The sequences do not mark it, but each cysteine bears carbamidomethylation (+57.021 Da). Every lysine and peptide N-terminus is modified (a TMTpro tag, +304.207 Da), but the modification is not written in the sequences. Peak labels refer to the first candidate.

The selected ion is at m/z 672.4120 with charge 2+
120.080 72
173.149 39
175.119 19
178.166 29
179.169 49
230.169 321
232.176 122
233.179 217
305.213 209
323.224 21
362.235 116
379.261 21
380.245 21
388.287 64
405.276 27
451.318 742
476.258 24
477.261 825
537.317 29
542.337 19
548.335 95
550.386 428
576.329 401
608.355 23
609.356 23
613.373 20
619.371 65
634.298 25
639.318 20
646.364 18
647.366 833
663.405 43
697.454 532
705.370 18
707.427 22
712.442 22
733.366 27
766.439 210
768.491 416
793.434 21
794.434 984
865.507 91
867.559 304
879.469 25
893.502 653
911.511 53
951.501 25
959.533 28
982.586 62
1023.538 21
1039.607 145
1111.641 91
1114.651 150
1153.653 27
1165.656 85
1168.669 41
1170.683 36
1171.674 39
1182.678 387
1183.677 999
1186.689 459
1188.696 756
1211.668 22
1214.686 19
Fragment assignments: imm(F) at 120.080, whole tag at 305.213, b1 at 362.235, y1 at 451.318, b2 at 477.261, a3 at 548.335, y2 at 550.386, b3 at 576.329, a4 at 619.371, b4 at 647.366, precursor-H2O^2 at 663.405, y3 at 697.454, a5 at 766.439, y4 at 768.491, b5 at 794.434, a6 at 865.507, y5 at 867.559, b6 at 893.502, y6 at 982.586
Top hit: GDVAFVK - almost certain
Mods: only the fixed ones | Formula: C50[13C]14H104N10[15N]4O16 | Share of listed intensity explained: 60% | Backbone bonds with an ion: 6 of 6 | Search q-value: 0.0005 | Neutral mass: 1342.809 Da

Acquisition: Organism of origin: Homo sapiens. Digested with trypsin. Acquisition: HCD on Orbitrap Exploris 480.